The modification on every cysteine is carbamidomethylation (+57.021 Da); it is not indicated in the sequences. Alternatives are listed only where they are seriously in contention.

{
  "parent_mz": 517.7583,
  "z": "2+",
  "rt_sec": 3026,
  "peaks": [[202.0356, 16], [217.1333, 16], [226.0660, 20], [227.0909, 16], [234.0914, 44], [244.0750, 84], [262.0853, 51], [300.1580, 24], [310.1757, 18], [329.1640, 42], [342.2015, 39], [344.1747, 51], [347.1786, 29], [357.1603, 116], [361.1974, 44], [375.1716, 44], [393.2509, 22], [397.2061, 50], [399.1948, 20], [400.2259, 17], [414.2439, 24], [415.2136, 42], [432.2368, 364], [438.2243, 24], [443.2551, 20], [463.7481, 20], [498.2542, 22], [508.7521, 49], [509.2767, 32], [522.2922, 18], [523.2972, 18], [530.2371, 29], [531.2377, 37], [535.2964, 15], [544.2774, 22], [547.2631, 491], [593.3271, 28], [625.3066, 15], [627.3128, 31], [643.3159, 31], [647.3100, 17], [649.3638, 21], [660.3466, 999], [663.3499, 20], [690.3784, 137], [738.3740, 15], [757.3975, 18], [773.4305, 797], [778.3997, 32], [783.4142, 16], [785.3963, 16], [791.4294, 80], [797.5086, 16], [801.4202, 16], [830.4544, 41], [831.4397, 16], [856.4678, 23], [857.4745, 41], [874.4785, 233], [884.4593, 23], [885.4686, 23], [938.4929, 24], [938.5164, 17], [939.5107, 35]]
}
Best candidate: CTIIDAWR
Estimated confidence: 99%
Elemental formula: C45H71N13O13S
Share of listed intensity explained: 75%
Backbone bonds with an ion: 6 of 7
Measured neutral mass: 1033.502 Da
Order taken from the database: W7-R8
Marked peaks: y2 +WR 361.1974, y3 +A 432.2368, y4 +D 547.2631, y5 +I 660.3466, y6 +I 773.4305, y7 +T 874.4785, b2 +CT 262.0853, b3 +I 375.1716, y2-NH3 344.1747, y3-NH3 415.2136, y4-NH3 530.2371, y5-NH3 643.3159, y7-H2O 856.4678, b2-H2O 244.0750, b3-H2O 357.1603, a2 234.0914, a3 347.1786, precursor-H2O(2+) 508.7521, int IDA 300.1580, int IID 342.2015
Further peaks fit a co-eluting peptide: PFTPAEVFK, 2+, precursor 518.28. Ions: y3 393.2509, y4 522.2922, y5 593.3271, y6 690.3784, y7 791.4294, y8 938.4929

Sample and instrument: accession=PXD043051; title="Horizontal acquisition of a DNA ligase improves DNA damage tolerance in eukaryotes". Origin (species): Adineta vaga. Protein cleavage by trypsin. Mass spectrometer: timsTOF Pro.